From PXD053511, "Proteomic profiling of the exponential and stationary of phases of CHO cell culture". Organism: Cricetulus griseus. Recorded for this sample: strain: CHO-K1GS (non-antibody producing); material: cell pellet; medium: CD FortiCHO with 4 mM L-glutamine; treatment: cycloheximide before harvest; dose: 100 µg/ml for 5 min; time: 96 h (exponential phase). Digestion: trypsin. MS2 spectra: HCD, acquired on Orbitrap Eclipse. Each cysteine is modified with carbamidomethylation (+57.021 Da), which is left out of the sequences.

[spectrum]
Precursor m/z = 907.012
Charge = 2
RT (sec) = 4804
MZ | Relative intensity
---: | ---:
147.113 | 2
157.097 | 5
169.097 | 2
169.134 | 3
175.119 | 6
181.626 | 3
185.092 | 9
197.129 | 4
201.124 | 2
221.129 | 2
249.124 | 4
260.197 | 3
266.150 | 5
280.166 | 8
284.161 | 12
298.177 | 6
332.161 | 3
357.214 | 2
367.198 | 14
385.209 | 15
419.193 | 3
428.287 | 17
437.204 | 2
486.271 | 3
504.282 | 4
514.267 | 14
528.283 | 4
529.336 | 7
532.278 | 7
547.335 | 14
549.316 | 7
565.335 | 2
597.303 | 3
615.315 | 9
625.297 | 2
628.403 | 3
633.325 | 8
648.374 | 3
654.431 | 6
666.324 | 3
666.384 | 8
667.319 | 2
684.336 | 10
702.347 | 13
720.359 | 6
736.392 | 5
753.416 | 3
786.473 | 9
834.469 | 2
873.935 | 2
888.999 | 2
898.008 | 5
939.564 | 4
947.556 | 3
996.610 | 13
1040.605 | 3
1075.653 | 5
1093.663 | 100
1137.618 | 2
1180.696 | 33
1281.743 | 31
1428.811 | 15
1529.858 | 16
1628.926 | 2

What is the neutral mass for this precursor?
Using (m/z − 1.00728) × 2, the mass is 1812.009 Da.

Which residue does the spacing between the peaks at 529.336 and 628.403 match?
The match is valine (V): gap 99.067, residue mass 99.068.

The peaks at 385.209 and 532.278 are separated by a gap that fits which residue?
Between the peaks lies a gap of 147.069, matching phenylalanine (F), for which the residue mass is 147.068.

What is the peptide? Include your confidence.
- SPVTFTSPPIGTVTPALK | 0.99

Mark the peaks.
y1 147.113 | y2 260.197 | y4 428.287 | y5 529.336 | y6 628.403 | y8 786.473 | y10 996.610 | y11 1093.663 | y11++ 547.335 | y12 1180.696 | y13 1281.743 | y14 1428.811 | y15 1529.858 | y16 1628.926 | b2 185.092 | b3 284.161 | b4 385.209 | b5 532.278 | b6 633.325 | b7 720.359 | y11-H2O 1075.653 | b3-H2O 266.150 | b4-H2O 367.198 | b5-H2O 514.267 | b6-H2O 615.315 | b7-H2O 702.347 | a2 157.097 | a4 357.214 | a5 504.282 | precursor-H2O++ 898.008 | int PA 169.097 | int PV-CO 169.134 | int PV 197.129 | int VT 201.124 | int TF-CO 221.129 | int TF 249.124 | int PVT-H2O 280.166 | int PVT 298.177 | int TFTS 437.204 | int PPIGTV 565.335

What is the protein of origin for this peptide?
Polymerase delta-interacting protein 3 (Poldip3, A0A8C2LGW2), residues 127 to 144; it is shared, with other genes numbering 2.

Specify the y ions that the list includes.
y1, y2, y4, y5, y6, y8, y10, y11, y12, y13, y14, y15 and y16.